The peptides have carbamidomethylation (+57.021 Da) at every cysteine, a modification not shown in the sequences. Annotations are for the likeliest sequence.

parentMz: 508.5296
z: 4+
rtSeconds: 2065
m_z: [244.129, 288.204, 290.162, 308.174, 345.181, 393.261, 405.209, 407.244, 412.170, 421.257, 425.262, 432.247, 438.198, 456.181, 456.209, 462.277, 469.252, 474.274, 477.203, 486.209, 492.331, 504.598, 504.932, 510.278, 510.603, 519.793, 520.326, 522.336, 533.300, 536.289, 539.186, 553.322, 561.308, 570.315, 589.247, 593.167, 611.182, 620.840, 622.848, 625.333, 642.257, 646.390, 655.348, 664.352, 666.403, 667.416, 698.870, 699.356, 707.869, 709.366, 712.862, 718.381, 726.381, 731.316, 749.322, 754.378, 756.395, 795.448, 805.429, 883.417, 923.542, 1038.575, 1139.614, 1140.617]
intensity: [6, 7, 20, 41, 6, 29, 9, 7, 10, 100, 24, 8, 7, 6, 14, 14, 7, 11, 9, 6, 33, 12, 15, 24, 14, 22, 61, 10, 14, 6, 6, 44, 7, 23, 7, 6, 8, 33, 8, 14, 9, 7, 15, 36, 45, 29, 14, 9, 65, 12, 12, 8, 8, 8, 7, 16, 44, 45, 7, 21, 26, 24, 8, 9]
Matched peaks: 288.204 = y2, 425.262 = y3, 553.322 = y4, 666.403 = y5, 795.448 = y6, 923.542 = y7, 462.277 = y7^2, 1038.575 = y8, 519.793 = y8^2, 1139.614 = y9, 570.315 = y9^2, 620.840 = y10^2, 664.352 = y11^2, 707.869 = y12^2, 756.395 = y13^2, 504.598 = y13^3, 308.174 = b3, 421.257 = b4, 520.326 = b5, 536.289 = b15^3, 561.308 = y9-H2O^2, 655.348 = y11-H2O^2, 698.870 = y12-H2O^2, 699.356 = y12-NH3^2, 290.162 = b3-H2O, 393.261 = a4, 492.331 = a5, 244.129 = internal DK, 345.181 = internal TDK, 589.247 = internal PSSTTD, 504.932 = y13^3 iso1, 1140.617 = y9 iso1
Shortlist: {"HGLLVPSSTTDKELQHIR": "99%"}
Modifications: none
Molecular formula: C88H147N27O28
Error: -0.8 ppm
Matched intensity: 71%
Bonds covered: 14 of 17
Protein match: Eukaryotic translation initiation factor 6 (EIF6, A0A815IM56)
Protein positions: 68-85
Order taken from the database: H1-L3, I17-R18

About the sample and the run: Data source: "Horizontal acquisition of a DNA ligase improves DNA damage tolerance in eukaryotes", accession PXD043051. This sample is of Adineta vaga origin. The sample: material: whole animal soluble protein extract. The peptides result from digestion with trypsin. These spectra were measured on timsTOF Pro.